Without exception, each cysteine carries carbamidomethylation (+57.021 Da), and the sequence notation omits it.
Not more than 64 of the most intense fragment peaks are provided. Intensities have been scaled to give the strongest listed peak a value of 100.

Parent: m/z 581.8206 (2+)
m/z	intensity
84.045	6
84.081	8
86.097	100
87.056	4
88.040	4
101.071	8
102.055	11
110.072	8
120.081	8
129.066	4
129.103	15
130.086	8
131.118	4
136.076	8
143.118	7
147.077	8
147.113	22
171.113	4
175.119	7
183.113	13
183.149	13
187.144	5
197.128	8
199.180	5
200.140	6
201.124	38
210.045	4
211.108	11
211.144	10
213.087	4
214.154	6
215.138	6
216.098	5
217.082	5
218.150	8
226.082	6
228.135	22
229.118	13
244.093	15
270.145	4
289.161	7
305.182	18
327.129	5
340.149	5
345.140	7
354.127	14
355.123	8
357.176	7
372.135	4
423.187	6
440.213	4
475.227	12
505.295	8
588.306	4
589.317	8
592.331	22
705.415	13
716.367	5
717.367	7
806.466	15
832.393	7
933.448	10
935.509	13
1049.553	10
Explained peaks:
imm. L/I 86.10
y2-NH3 201.12
b2 228.14
y6 592.33
y1 147.11
y3 305.18
internal NE 244.09
y8 806.47
y1-H2O 129.10
y7 705.42
y9 935.51
b2-NH3 211.11
imm. E 102.06
y10 1049.55
y2 218.15
imm. K-NH3 84.08
y5 505.30
internal TL-H2O 197.13
y1-NH3 130.09
internal NET 345.14
b3 357.18
a2 200.14
imm. E-H2O 84.05
internal NE-H2O 226.08
internal TL 215.14
internal NE-CO 216.10
internal NET-H2O 327.13
b3-NH3 340.15
internal TL-CO 187.14
imm. N 87.06
b4-H2O 440.21
Assignment: INETLSSISAK 0.99
Modifications: none
Elemental formula: C49H87N13O19
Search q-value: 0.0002
From protein: Flocculation protein FLO11-like (CELE_T20F5.5, P91481)
Protein positions: 28-38
Protein's organism: Caenorhabditis elegans
Precursor neutral mass: 1161.627 Da
Order taken from the database: S7-I8
Further peaks fit a co-eluting peptide: DLTDQLGEGGR, 2+, precursor 580.78. Ions: y1 175.12, b2 229.12, y3 289.16, y5 475.23, y6 588.31, y7 716.37

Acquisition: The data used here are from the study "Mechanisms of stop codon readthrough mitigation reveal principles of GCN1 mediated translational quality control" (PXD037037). The study's record names Caenorhabditis elegans and Homo sapiens. For digestion, trypsin was used. These are HCD spectra acquired on Q Exactive HF.